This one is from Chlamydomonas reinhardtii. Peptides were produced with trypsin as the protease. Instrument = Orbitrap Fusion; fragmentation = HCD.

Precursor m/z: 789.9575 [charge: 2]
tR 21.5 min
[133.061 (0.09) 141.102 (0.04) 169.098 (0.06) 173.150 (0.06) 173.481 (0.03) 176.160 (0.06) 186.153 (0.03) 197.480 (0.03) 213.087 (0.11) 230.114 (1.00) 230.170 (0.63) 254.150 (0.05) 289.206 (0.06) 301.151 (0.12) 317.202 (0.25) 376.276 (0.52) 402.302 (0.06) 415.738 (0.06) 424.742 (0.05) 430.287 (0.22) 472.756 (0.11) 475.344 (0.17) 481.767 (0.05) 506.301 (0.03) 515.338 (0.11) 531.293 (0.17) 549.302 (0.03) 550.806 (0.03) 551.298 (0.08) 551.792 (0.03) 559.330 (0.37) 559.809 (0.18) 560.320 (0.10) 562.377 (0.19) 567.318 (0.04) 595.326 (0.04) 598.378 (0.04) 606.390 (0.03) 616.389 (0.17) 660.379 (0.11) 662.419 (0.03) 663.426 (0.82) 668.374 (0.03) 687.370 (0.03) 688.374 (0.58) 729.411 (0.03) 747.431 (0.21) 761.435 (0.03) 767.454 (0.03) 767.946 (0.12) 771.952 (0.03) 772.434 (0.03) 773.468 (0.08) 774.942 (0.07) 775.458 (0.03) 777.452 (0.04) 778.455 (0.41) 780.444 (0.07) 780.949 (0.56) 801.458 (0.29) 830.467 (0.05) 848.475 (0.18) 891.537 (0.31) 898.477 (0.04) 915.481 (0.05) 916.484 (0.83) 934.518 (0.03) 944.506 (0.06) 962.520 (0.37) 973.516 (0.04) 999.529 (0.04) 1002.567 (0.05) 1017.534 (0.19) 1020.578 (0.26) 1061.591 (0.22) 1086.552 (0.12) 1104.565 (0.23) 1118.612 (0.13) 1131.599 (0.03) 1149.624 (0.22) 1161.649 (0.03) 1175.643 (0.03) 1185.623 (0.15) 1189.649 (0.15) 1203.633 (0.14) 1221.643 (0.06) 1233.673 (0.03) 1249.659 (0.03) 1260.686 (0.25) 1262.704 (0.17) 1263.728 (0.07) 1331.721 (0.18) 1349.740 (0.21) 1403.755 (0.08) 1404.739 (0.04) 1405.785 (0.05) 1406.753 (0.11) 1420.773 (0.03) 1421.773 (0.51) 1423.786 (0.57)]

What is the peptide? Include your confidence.
[TMT6plex]-SLEEIDTSVK[TMT6plex], 99%

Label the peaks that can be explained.
y1 376.276; y2 475.344; y3 562.377; y4 663.426; y5 778.455; y6 891.537; y7 1020.578; y8 1149.624; y9 1262.704; b1 317.202; b2 430.287; b3 559.330; b4 688.374; b5 801.458; b6 916.484; b7 1017.534; b8 1104.565; b9 1203.633; y7-H2O 1002.567; b6-H2O 898.477; b7-H2O 999.529; b8-H2O 1086.552; b9-H2O 1185.623; a1 289.206; a4 660.379; a5 773.468; a9 1175.643; prec-H2O 2+ 780.949; whole tag 230.170

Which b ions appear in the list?
b1, b2, b3, b4, b5, b6, b7, b8 and b9.